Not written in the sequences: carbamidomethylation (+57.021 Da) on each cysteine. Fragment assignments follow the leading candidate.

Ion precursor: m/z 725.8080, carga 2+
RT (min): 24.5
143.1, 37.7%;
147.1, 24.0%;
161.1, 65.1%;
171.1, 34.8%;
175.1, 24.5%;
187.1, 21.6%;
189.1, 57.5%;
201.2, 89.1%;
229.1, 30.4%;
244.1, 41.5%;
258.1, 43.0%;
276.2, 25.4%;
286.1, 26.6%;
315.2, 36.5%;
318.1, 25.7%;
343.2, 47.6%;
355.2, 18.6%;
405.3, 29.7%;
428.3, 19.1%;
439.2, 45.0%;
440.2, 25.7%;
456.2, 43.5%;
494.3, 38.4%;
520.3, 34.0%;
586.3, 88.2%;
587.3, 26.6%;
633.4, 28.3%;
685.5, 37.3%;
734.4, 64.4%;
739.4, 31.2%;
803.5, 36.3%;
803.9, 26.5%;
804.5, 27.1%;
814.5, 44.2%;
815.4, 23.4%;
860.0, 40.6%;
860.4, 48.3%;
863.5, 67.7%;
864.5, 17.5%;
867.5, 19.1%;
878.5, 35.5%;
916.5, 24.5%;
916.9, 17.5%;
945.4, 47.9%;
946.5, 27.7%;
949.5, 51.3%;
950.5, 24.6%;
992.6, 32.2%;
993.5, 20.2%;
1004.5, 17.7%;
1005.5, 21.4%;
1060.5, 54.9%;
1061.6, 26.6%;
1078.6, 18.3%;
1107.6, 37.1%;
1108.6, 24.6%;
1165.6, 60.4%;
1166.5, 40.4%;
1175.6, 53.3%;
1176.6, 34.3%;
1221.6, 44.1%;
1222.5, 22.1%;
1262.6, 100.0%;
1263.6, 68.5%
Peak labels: 147.1 [y1 +K] | 439.2 [y3 +YE] | 586.3 [y4 +F] | 685.5 [y5 +V] | 814.5 [y6 +E] | 945.4 [y7 +M] | 1060.5 [y8 +D] | 1175.6 [y9 +D] | 1262.6 [y10 +S] | 189.1 [b2 +ST] | 171.1 [b2-H2O] | 258.1 [b3-H2O] | 161.1 [a2] | 276.2 [b3 or y2] | 587.3 [y4 13C] | 815.4 [y6 13C] | 946.5 [y7 13C] | 1061.6 [y8 13C] | 1176.6 [y9 13C] | 1263.6 [y10 13C]
Sequences that fit: {"STSDDMEVFYEK": 0.99}
Modified residues: none | Calculated mass: 1449.5970 Da | Explained intensity: 38% | Backbone bonds with an ion: 9 of 11 | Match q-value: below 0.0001 | Source protein: Glutamate--tRNA ligase (gltX, A9A423) | Neutral mass: 1449.601 Da

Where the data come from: The analysed material came from Nitrosopumilus maritimus SCM1. Protease used: trypsin. Instrument for these spectra: Orbitrap Fusion. Expect fragment mass errors of up to 0.5 m/z.